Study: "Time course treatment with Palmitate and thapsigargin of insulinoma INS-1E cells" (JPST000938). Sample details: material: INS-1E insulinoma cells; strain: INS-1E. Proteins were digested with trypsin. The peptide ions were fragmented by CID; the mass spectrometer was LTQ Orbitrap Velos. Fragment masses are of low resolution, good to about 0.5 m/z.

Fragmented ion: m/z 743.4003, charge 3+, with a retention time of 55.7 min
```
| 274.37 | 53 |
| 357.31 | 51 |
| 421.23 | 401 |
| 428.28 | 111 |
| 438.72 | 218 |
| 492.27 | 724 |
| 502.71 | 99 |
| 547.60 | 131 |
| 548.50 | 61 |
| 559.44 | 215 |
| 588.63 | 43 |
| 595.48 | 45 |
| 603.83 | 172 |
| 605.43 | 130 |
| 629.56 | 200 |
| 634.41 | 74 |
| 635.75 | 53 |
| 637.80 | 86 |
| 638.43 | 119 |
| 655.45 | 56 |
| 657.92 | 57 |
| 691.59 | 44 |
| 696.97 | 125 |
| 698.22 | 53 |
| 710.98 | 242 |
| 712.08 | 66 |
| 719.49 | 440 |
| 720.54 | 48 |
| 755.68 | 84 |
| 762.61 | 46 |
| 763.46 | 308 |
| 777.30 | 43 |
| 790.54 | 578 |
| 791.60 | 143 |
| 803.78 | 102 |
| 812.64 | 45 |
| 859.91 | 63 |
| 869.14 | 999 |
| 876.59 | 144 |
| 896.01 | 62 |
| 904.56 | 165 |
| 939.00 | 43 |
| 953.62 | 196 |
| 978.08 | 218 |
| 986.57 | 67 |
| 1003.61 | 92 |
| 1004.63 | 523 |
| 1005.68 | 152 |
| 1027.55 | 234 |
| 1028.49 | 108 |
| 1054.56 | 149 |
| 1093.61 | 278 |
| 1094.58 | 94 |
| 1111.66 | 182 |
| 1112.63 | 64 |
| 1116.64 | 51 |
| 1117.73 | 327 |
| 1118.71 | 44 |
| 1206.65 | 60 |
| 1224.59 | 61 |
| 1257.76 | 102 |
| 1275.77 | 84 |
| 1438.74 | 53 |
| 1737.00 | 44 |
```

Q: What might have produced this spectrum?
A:
* (+304.21)-SLEELQIGTYANIAM(+15.99)VR (confidence 99%)

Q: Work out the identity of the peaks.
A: y2 at 274.37, y3 at 421.23, y4 at 492.27, y10-H2O 2+ at 547.60, b7 2+ at 559.44, y5 at 605.43, b9-H2O 2+ at 629.56, b3 at 634.41, b9 2+ at 638.43, b10-H2O 2+ at 710.98, y6 at 719.49, y6 M+1 at 720.54, b11 2+ at 755.68, b4 at 763.46, y7 at 790.54, y7 M+1 at 791.60, b12-H2O 2+ at 803.78, b12 2+ at 812.64, b13 2+ at 869.14, b5 at 876.59, b14 2+ at 904.56, y8 at 953.62, b15 2+ at 978.08, b6-H2O at 986.57, b6 at 1004.63, b6 M+1 at 1005.68, b16 2+ at 1027.55, y9 at 1054.56, y10-H2O at 1093.61, y10-H2O M+1 at 1094.58, y10 at 1111.66, y10 M+1 at 1112.63, b7 at 1117.73, b7 M+1 at 1118.71, y11-H2O at 1206.65, y11 at 1224.59, b9-H2O at 1257.76, b9 at 1275.77, b10 at 1438.74, b13 at 1737.00